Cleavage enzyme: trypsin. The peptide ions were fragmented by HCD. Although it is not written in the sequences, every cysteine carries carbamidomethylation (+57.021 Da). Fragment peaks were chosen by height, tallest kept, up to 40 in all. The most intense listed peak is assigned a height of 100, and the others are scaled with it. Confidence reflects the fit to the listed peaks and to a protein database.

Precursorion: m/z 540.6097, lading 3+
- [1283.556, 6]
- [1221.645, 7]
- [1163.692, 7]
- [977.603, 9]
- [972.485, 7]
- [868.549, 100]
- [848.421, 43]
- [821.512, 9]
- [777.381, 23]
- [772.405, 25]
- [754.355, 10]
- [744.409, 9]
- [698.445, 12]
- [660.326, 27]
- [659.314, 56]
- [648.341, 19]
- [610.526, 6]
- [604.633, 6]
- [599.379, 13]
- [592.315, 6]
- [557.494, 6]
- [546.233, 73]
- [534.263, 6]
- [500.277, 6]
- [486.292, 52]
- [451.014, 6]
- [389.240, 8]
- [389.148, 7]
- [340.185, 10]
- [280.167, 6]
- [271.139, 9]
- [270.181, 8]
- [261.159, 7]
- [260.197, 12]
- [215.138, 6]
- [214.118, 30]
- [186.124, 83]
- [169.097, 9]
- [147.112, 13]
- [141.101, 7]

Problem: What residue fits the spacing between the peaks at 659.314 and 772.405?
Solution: That is a gap of 113.091, so it matches leucine or isoleucine (L/I) (residue mass 113.084).

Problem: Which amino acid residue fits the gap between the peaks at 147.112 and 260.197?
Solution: Gap: 113.085 | Match: leucine or isoleucine (L/I) | Residue mass: 113.084

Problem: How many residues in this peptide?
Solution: Residues: 13.

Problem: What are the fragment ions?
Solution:
ion	m/z
y1 +K	147.11
y2 +L	260.20
y3 +E	389.24
y5 +MQ	648.34
y6 +E	777.38
y7 +A	848.42
b4	546.23
b5 +L	659.31
b6 +L	772.41
b8 +AE	972.49
y4-NH3	500.28
a6	744.41
int EMQ	389.15

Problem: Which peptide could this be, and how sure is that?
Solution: RMEELLAEMQELK 99%
Looks chimeric with: NVGLVLPELK, 2+, precursor 541.33. Ions: b2 214.12, b3 271.14, y4 486.29, y5 599.38, y6 698.45, y8 868.55